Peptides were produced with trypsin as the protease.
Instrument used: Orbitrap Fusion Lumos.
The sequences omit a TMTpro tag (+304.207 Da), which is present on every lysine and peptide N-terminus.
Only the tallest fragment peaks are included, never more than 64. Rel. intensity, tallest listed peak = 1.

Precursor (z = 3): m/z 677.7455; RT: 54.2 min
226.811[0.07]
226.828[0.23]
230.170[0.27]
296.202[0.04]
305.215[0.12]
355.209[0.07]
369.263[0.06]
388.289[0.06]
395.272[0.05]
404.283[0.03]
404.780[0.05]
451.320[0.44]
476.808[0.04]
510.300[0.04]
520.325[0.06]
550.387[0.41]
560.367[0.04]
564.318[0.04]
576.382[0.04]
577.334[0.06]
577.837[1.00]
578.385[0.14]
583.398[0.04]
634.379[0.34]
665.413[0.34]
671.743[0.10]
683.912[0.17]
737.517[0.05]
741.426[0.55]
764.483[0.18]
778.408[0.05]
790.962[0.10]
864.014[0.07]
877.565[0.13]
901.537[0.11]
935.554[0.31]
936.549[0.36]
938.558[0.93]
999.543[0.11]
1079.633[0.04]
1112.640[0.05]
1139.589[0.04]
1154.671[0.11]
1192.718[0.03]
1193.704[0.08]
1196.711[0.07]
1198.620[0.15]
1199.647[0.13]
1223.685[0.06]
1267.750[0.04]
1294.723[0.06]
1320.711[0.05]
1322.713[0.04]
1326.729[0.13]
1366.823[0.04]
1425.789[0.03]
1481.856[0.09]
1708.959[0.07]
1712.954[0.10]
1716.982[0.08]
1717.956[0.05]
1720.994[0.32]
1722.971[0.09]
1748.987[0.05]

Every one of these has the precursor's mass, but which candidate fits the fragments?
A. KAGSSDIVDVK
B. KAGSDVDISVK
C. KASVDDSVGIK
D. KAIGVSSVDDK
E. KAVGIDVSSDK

Answer: A

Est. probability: 99%
Identified fragments:
y1: 451.320
y2: 550.387
y3: 665.413
y4: 764.483
y5: 877.565
y7: 1079.633
y9: 1223.685
y10: 1294.723
b1: 737.517
b1^2: 369.263
b2^2: 404.780
b4^2: 476.808
b5^2: 520.325
b6: 1154.671
b6^2: 577.837
b7: 1267.750
b7^2: 634.379
b8: 1366.823
b8^2: 683.912
b9: 1481.856
b9^2: 741.426
b10^2: 790.962
precursor-H2O^3: 671.743
cleaved tag: 305.215